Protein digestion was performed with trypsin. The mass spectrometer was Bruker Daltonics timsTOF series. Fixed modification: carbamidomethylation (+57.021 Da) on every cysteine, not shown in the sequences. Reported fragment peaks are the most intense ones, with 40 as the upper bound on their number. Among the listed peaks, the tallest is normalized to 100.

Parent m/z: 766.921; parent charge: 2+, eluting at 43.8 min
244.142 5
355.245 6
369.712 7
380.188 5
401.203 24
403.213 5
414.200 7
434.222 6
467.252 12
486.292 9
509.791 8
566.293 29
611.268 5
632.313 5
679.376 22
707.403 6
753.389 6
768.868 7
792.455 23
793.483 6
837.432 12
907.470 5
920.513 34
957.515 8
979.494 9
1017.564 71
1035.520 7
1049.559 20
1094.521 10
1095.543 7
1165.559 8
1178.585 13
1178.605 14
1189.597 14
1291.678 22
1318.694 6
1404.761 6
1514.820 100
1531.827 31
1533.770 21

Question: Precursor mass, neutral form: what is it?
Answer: The neutral mass is 1531.827 Da, from (m/z − 1.00728) × 2.

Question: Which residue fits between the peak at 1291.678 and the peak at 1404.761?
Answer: The step is 113.083; leucine or isoleucine (L/I) has residue mass 113.084 and matches it.

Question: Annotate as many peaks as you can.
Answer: 566.293 -> y4 | 679.376 -> y5 | 792.455 -> y6 | 920.513 -> y7 | 1049.559 -> y8 | 1178.605 -> y9 | 1291.678 -> y10 | 1404.761 -> y11 | 467.252 -> b4-NH3 | 837.432 -> b7-NH3

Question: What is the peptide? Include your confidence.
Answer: QLIEEQLIDYIR (confidence 0.99)

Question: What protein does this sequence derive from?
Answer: Starvation-sensing protein RspA (rspA, P38104, Escherichia coli), residues 274 to 285.